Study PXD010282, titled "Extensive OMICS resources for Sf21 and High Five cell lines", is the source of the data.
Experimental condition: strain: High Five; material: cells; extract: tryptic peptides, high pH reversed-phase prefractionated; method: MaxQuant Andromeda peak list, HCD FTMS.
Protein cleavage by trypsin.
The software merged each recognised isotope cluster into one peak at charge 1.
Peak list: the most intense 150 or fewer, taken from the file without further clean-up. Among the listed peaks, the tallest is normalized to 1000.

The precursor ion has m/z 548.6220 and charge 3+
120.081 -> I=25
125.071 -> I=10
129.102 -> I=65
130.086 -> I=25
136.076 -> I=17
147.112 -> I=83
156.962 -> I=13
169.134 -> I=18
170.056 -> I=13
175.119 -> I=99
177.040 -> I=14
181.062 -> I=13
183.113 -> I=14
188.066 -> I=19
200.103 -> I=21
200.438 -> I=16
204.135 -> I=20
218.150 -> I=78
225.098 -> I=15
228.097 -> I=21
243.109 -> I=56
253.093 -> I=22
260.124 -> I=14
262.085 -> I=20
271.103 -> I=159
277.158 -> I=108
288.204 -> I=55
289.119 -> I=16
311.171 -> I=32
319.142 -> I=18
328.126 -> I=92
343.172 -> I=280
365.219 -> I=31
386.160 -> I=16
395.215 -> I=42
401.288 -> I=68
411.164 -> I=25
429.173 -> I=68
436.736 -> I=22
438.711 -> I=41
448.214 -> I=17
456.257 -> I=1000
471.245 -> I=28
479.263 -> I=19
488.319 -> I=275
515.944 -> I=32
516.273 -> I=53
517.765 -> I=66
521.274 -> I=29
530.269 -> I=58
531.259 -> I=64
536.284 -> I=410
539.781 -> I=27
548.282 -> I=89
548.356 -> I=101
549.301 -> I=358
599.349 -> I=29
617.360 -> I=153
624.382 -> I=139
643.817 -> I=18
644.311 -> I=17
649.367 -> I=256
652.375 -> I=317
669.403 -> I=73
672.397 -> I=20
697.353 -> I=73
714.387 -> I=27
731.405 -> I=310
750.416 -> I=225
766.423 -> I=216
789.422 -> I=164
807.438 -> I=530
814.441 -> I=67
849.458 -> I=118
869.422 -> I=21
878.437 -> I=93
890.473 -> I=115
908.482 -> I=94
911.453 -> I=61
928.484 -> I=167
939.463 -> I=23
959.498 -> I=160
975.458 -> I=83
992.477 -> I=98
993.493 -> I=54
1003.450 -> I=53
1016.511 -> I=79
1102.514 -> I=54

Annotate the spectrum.
175.12 y1
262.09 int(NM(ox))
277.16 b5++
288.20 y2
311.17 int(PVN)
343.17 b3
401.29 y3
456.26 b4
488.32 y4
536.28 b5-NH3
599.35 y5-H2O
617.36 y5
624.38 a6
652.38 b6
731.41 y6
766.42 b7
814.44 y7-CH4SO
849.46 b8-CH4SO
878.44 y7
928.48 y8-CH4SO
975.46 y8-NH3
992.48 y8

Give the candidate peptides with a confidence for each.
- RADIPVNM(ox)NESLLR	confident

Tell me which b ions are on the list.
b3, b4, b5, b6 and b7.

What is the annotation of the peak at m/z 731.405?
That's y6 at m/z 731.405, in other words the last 6 residues (NESLLR), charge 1+.